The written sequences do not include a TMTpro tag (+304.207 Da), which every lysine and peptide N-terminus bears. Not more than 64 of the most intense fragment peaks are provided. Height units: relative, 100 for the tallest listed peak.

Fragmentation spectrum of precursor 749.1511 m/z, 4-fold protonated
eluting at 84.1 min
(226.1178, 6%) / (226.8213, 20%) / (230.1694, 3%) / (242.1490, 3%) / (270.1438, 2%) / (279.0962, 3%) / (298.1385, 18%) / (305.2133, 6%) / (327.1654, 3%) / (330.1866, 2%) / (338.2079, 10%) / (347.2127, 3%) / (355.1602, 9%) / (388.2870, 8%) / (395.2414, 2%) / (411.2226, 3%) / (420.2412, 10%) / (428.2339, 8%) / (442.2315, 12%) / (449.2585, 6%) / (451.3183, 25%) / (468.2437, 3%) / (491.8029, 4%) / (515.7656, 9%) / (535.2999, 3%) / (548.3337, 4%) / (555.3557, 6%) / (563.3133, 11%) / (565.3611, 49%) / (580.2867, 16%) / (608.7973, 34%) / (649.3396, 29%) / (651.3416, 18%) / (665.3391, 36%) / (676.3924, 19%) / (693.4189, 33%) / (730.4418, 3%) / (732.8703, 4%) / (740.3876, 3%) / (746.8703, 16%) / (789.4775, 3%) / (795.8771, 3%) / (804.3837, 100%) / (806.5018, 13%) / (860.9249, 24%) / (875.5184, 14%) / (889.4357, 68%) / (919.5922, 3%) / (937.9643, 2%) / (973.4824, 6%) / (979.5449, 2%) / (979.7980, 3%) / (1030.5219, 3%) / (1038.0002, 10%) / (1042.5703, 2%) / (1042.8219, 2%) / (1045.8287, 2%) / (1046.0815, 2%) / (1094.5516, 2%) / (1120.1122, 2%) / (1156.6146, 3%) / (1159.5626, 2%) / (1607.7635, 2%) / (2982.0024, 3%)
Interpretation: TENPHFEGIYDIGPAELLQNK
Match confidence: secure
Mods: only the fixed ones | Mass error: -1.3 ppm | Explained intensity: 79% | Cleavages seen: 18 of 20 | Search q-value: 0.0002 | Protein match: Rhodanese-related sulfurtransferases (Bd3549, Q6MHJ2) | Measured neutral mass: 2992.575 Da
Fragment matches:
(226.1178, 6%) [int. GPA] / (226.8213, 20%) [?] / (230.1694, 3%) [?] / (242.1490, 3%) [int. LQ] / (270.1438, 2%) [?] / (279.0962, 3%) [int. YD] / (298.1385, 18%) [int. PAE] / (305.2133, 6%) [tag ion] / (327.1654, 3%) [?] / (330.1866, 2%) [?] / (338.2079, 10%) [?] / (347.2127, 3%) [y(3)++] / (355.1602, 9%) [int. GPAE] / (388.2870, 8%) [?] / (395.2414, 2%) [y(4)-NH3++] / (411.2226, 3%) [int. PAEL] / (420.2412, 10%) [?] / (428.2339, 8%) [?] / (442.2315, 12%) [b(5)++] / (449.2585, 6%) [?] / (451.3183, 25%) [y(1)+] / (468.2437, 3%) [?] / (491.8029, 4%) [?] / (515.7656, 9%) [b(6)++] / (535.2999, 3%) [b(2)+] / (548.3337, 4%) [y(2)-NH3+] / (555.3557, 6%) [?] / (563.3133, 11%) [?] / (565.3611, 49%) [y(2)+] / (580.2867, 16%) [b(7)++] / (608.7973, 34%) [b(8)++] / (649.3396, 29%) [b(3)+] / (651.3416, 18%) [?] / (665.3391, 36%) [b(9)++] / (676.3924, 19%) [y(3)-NH3+] / (693.4189, 33%) [y(3)+] / (730.4418, 3%) [?] / (732.8703, 4%) [?] / (740.3876, 3%) [?] / (746.8703, 16%) [b(10)++] / (789.4775, 3%) [y(4)-NH3+] / (795.8771, 3%) [b(11)-NH3++] / (804.3837, 100%) [b(11)++] / (806.5018, 13%) [y(4)+] / (860.9249, 24%) [b(12)++] / (875.5184, 14%) [?] / (889.4357, 68%) [b(13)++] / (919.5922, 3%) [y(5)+] / (937.9643, 2%) [b(14)++] / (973.4824, 6%) [b(15)++] / (979.5449, 2%) [?] / (979.7980, 3%) [?] / (1030.5219, 3%) [b(6)+] / (1038.0002, 10%) [b(16)++] / (1042.5703, 2%) [?] / (1042.8219, 2%) [?] / (1045.8287, 2%) [?] / (1046.0815, 2%) [?] / (1094.5516, 2%) [b(17)++] / (1120.1122, 2%) [?] / (1156.6146, 3%) [?] / (1159.5626, 2%) [b(7)+] / (1607.7635, 2%) [b(11)+] / (2982.0024, 3%) [?]

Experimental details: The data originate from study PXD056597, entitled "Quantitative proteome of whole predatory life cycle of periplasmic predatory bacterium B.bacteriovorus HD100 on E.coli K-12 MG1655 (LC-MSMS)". The sample was taken from Bdellovibrio bacteriovorus HD100. Conditions of this sample: strain: HD100 and K-12 MG1655; material: cell pellet; genotype: wild type; medium: Ca/HEPES buffer. The proteins were cleaved with trypsin. Instrument used: Orbitrap Fusion Lumos.